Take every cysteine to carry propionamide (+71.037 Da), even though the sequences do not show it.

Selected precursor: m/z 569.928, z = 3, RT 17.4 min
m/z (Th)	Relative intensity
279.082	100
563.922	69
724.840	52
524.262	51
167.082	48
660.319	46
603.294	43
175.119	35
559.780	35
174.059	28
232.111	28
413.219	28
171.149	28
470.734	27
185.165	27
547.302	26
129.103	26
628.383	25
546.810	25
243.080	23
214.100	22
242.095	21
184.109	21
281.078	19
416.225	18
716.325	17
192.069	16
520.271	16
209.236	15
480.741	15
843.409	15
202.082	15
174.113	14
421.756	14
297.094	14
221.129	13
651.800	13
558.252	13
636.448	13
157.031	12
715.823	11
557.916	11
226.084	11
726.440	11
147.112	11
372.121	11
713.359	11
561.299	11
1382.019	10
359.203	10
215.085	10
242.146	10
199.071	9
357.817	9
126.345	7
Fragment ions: y1 175.119, y3 359.203, y8(2+) 416.225, y9(2+) 480.741, y10(2+) 524.262, y11(2+) 559.780, y12(2+) 603.294, y13(2+) 660.319, y14(2+) 724.840, y13-NH3(2+) 651.800, y14-NH3(2+) 716.325, b2-H2O 242.095, b2-NH3 243.080, b3-NH3 372.121, a2 232.111, precursor-H2O(3+) 563.922, NS internal 202.082
What it could be: {"QMENSASESASARPSR": 0.99}
Elemental formula: C65H110N24O28S
Calculated mass: 1706.7642 Da
Matched intensity: 40%
Bonds covered: 9 of 15
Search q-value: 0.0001
Protein match: E3 ubiquitin-protein ligase RLIM (Rlim, Q9WTV7)
Location: 174-189
Neutral mass: 1706.762 Da

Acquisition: Species of origin: Mus musculus. Conditions of this sample: strain: NIH-3T3; material: fibroblast cells; treatment: retroviral transduction of ARHGAP36-LAP; time: 24 hours after transduction; medium: DMEM with 10% calf serum; extract: LAP tandem affinity purification (anti-GFP and S-protein beads), on-bead digest. For digestion, trypsin was used.